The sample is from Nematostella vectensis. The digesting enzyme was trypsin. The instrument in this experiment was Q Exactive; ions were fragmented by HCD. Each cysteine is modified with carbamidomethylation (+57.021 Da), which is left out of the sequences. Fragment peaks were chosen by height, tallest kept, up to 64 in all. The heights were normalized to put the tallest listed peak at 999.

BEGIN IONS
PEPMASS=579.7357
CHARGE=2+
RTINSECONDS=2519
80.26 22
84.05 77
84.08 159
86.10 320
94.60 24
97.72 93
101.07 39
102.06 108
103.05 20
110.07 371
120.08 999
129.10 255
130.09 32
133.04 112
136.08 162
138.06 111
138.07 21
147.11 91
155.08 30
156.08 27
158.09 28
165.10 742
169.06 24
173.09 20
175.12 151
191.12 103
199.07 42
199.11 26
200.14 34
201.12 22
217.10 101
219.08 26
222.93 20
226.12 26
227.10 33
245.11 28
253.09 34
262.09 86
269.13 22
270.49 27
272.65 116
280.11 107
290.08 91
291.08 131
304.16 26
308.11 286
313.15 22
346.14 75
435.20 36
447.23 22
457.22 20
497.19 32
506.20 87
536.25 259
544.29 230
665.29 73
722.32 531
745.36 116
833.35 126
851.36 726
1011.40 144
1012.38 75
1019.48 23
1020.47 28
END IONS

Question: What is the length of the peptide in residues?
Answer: Residues: 9.

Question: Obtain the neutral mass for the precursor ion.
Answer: (m/z − 1.00728) × 2 = 1157.457 Da.

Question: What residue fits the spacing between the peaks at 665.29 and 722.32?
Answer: The gap comes to 57.03. The residue that fits is glycine (G), residue mass 57.02.

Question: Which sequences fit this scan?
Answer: FCEGETMER (0.99)

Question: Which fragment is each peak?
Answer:
84.05: imm E-H2O
102.06: imm E
120.08: imm F
133.04: imm C(cam)
158.09: y1-NH3
175.12: y1
262.09: internal CE-CO
280.11: a2
290.08: internal CE
304.16: y2
308.11: b2
435.20: y3
497.19: y8-H2O++
506.20: y8++
536.25: y4
665.29: y5
722.32: y6
833.35: y7-H2O
851.36: y7
1011.40: y8

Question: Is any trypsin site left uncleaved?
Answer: None.

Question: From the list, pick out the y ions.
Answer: y1, y2, y3, y4, y5, y6, y7 and y8.